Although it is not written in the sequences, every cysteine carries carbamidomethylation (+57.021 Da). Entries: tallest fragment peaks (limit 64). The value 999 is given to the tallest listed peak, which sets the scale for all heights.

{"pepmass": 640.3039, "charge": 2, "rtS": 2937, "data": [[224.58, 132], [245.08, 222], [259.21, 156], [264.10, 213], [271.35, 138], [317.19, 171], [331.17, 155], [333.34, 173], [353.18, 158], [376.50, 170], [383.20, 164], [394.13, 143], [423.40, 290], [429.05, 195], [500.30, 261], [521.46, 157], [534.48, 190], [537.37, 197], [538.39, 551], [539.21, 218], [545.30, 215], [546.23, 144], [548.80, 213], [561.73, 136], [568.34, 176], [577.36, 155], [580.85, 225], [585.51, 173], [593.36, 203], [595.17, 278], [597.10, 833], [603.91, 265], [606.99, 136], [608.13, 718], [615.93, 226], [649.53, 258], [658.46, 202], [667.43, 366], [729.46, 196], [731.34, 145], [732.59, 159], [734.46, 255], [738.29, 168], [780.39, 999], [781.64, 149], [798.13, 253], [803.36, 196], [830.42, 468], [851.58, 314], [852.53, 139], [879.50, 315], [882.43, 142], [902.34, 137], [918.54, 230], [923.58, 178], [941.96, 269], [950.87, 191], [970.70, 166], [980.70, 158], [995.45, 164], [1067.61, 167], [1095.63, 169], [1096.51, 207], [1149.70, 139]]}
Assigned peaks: [(423.40, "y3"), (500.30, "b5"), (538.39, "y4"), (539.21, "y4 iso1"), (597.10, "y10^2"), (667.43, "y5"), (780.39, "y6"), (851.58, "y7"), (852.53, "y7 iso1"), (980.70, "y8"), (1095.63, "y9")]
Best candidate: SPDEALEN[+0.9840]IYK, 0.98
Mods: deamidation on N8
Formula: C56H86N12O22
Monoisotopic mass: 1278.5980 Da
Mass error: -3.7 ppm
Intensity explained: 29%
Backbone bonds with an ion: 8 of 10
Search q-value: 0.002
Protein: Tubulin polymerization promoting protein family member 2 (TPPP2, A0A8D0QLY7)
Protein positions: 86-96
Taxon: Sus scrofa
Order not shown by the fragments: I9-K11

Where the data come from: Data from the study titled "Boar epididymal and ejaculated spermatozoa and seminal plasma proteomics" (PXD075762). Biological source: Sus scrofa domesticus. The digesting enzyme was trypsin. Precursors were fragmented using CID; instrument: LTQ Orbitrap Velos. Fragment m/z values are accurate only to about 0.5.